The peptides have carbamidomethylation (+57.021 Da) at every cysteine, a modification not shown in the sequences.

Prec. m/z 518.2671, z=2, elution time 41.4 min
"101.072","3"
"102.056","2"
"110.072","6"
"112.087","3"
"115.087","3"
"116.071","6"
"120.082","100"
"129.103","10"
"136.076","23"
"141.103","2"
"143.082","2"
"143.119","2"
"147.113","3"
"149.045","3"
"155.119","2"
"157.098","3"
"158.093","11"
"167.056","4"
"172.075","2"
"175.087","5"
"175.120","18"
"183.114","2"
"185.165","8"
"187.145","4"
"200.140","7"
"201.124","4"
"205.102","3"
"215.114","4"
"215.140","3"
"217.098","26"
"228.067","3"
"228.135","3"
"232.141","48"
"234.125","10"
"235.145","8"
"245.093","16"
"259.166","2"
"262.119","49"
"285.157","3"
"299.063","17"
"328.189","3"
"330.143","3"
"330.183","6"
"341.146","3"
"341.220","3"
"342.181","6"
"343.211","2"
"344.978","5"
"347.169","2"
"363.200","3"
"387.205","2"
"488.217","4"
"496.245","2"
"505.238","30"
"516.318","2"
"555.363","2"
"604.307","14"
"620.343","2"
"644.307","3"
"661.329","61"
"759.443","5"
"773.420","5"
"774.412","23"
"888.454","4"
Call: FNIGVGTDGR
Chance of being right: 0.99
Calculated monoisotopic mass: 1034.5145 Da
Error: +5.0 ppm
Cleavages seen: 8 of 9
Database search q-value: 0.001
Stretches of unproven order: G6-T7
Interpreted peaks: 112.087 is immonium R-NH3, 120.082 is immonium F, 129.103 is internal GV-CO, 157.098 is internal GV, 158.093 is y1-NH3, 175.120 is y1, 200.140 is internal NI-CO, 215.114 is y2-NH3, 228.135 is internal NI, 232.141 is y2, 234.125 is a2, 245.093 is b2-NH3, 262.119 is b2, 285.157 is internal NIG, 330.143 is y3-NH3, 347.169 is y3, 505.238 is y5, 604.307 is y6, 644.307 is y7-NH3, 661.329 is y7, 774.412 is y8, 888.454 is y9

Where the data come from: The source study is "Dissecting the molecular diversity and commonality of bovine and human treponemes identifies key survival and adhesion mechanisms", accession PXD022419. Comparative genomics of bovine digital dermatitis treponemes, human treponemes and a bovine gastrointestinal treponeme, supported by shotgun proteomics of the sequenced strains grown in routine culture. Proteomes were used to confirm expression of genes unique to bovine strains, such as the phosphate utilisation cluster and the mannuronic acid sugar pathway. Sample details: organism: Treponema sp. T19; material: cell pellet. Enzyme used for proteolysis: trypsin. Spectra from Q Exactive.